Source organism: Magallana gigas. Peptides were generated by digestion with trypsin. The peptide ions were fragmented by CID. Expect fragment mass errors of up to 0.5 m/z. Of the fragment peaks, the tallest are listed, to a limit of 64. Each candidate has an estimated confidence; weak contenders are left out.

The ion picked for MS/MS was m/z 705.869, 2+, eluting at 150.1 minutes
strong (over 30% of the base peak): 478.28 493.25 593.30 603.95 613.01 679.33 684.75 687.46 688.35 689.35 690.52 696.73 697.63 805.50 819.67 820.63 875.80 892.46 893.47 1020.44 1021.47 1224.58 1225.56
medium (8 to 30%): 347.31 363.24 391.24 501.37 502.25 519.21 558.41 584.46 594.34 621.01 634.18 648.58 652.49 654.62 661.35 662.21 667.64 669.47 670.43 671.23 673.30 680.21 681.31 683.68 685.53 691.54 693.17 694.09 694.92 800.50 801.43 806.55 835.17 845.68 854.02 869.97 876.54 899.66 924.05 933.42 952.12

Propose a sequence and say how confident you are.
1. SVGFQSVLDMLSK, probability 99%

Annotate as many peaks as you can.
347.31 y3
363.24 a4
391.24 b4
478.28 y4
519.21 b5
584.46 y10^2+
593.30 y5
594.34 y5 isotope
613.01 y11^2+
696.73 precursor-H2O^2+
800.50 b8-H2O
805.50 y7
892.46 y8
893.47 y8 isotope
933.42 b9
1020.44 y9
1021.47 y9 isotope
1224.58 y11
1225.56 y11 isotope

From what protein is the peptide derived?
DZIP3-like HEPN domain-containing protein (A0A8W8JX10), residues 616 to 628.

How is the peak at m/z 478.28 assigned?
You are looking at y4 at m/z 478.28, which corresponds to the last 4 residues (MLSK), charge 1+.